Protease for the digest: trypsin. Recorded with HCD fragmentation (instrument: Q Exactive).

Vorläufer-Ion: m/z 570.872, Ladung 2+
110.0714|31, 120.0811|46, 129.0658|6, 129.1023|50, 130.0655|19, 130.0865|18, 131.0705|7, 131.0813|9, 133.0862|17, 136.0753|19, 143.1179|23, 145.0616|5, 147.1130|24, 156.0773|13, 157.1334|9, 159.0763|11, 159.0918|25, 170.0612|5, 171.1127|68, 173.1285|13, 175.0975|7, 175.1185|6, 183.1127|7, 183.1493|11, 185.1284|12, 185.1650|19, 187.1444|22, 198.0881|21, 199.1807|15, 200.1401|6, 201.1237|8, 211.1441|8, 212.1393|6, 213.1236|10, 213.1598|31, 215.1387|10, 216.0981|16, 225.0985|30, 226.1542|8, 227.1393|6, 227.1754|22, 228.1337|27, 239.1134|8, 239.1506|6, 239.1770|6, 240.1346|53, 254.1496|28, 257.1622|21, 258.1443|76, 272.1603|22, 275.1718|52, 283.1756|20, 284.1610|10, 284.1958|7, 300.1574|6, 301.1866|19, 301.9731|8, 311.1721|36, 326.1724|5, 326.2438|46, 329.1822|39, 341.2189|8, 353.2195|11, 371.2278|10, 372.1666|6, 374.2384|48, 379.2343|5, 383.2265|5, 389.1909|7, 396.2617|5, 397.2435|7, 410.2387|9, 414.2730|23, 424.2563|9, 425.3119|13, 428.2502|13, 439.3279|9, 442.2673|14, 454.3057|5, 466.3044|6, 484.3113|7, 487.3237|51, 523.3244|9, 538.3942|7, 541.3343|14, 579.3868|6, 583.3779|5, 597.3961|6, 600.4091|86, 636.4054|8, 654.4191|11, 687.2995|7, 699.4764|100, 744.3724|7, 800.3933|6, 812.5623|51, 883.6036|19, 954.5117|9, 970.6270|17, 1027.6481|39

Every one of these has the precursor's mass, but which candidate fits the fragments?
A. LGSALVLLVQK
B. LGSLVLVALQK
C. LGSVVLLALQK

Candidate A: LGSALVLLVQK.

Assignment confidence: 0.99
Assigned peaks: y_6 = 699.4764; y_5 = 600.4091; b_3 = 258.1443; b_2 = 171.1127; b_3-18 = 240.1346; y_2 = 275.1718; y_7 = 812.5623; y_4 = 487.3237; y_1-18 = 129.1023; y_3 = 374.2384; internal LVL = 326.2438; b_4 = 329.1822; y_10 = 1027.6481; b_4-18 = 311.1721; internal LV = 213.1598; internal SAL-18 = 254.1496; internal VQ = 228.1337; y_1 = 147.1130; a_5 = 414.2730; a_2 = 143.1179; internal SAL = 272.1603; internal LL = 227.1754; y_2-18 = 257.1622; internal GSA-18 = 198.0881; internal LV-28 = 185.1650; a_4 = 301.1866; y_8 = 883.6036; y_1-17 = 130.0865; y_9 = 970.6270; internal GSA = 216.0981; internal LL-28 = 199.1807; b_6 = 541.3343; b_5 = 442.2673; internal VLLV = 425.3119; internal AL = 185.1284; internal SA = 159.0763; b_7 = 654.4191; internal SALV = 371.2278; internal SA-28 = 131.0813; b_5-18 = 424.2563; b_6-18 = 523.3244; internal LVLL = 439.3279; internal AL-28 = 157.1334; b_7-18 = 636.4054; internal LVQ = 341.2189; internal ALV = 284.1958; internal VQ-28 = 200.1401; internal GS = 145.0616; y_5-17 = 583.3779; internal LLVQ = 454.3057